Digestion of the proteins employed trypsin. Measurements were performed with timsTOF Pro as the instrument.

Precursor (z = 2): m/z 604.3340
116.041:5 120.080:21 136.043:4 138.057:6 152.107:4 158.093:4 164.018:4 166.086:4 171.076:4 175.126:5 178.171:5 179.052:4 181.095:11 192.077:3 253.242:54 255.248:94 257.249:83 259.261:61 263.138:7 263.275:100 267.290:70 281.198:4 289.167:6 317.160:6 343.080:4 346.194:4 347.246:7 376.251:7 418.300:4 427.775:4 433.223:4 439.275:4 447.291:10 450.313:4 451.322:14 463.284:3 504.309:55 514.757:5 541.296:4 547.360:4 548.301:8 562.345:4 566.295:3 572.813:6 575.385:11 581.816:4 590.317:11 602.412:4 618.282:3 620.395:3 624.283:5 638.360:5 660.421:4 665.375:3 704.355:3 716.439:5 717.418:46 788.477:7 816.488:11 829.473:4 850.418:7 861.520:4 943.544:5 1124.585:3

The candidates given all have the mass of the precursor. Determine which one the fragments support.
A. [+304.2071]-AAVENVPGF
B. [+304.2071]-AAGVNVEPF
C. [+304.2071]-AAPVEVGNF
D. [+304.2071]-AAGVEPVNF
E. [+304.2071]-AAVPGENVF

Option B: [+304.2071]-AAGVNVEPF. Count the b and y ions that match: 3 for A, 8 for B, 3 for C, 6 for D and 4 for E.

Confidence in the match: 99%
Peaks accounted for:
ion	m/z
y1	166.086
y2	263.138
y6	704.355
b1	376.251
b2	447.291
b3	504.309
b5	717.418
b6	816.488
immonium F	120.080